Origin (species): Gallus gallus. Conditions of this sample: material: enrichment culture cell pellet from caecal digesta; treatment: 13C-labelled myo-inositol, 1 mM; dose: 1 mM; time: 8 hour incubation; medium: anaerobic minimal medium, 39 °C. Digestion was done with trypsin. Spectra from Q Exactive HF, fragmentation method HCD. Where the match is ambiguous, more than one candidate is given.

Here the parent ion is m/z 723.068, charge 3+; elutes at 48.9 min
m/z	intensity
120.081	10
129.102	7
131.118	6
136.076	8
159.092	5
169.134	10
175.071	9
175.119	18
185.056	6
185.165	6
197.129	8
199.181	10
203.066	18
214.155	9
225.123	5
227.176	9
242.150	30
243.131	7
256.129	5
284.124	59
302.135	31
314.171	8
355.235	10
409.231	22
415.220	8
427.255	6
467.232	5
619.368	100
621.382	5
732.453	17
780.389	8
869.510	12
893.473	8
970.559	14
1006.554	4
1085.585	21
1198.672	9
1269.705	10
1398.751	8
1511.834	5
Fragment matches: y1+ at 175.119; y3+ at 409.231; y5+ at 619.368; y6+ at 732.453; y7+ at 869.510; y8+ at 970.559; y9+ at 1085.585; y10+ at 1198.672; y11+ at 1269.705; y12+ at 1398.751; y13+ at 1511.834; b2+ at 203.066; b3+ at 302.135; b4+ at 415.220; b2-H2O+ at 185.056; b3-H2O+ at 284.124; a2+ at 175.071; internal LL-CO at 199.181; internal LQ-CO at 214.155; internal LL at 227.176; internal LQ at 242.150; internal LEA at 314.171; internal LQL at 355.235; internal LLEA at 427.255
Putative peptide: DSVLQLLEAIDTHIPLPHR
ID confidence: very strong
PTMs: none
Molecular formula: C97H159N27O29
Monoisotopic mass: 2166.1797 Da
Explained intensity: 81%
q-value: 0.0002
Protein: Elongation factor Tu, mitochondrial (TUFM, P84172)
Position in protein: 224-242
Order not fixed by the main ion series: D1-S2, Q5-L6, P15-L16, P17-H18